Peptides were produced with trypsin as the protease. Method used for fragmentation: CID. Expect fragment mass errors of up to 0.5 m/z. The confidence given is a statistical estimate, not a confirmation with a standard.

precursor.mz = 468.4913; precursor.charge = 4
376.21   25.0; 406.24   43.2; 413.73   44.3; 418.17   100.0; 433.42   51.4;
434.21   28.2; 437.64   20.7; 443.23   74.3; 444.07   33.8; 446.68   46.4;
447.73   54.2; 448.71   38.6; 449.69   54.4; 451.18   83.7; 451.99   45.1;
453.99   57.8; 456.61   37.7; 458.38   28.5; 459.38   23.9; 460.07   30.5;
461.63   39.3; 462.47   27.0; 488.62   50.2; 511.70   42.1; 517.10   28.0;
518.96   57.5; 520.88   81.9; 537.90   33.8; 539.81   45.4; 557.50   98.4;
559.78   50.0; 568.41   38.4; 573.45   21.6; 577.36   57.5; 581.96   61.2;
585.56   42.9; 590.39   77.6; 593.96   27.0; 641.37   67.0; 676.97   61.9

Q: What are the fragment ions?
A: 406.24 [y3], 460.07 [y8++], 517.10 [y9++], 520.88 [b9++], 573.45 [y10++], 577.36 [b10++], 590.39 [y5], 641.37 [b11++], 676.97 [b12++]

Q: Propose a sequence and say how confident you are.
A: SDDRDHLNSLQALMKK 99%

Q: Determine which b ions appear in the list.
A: b9, b10, b11 and b12.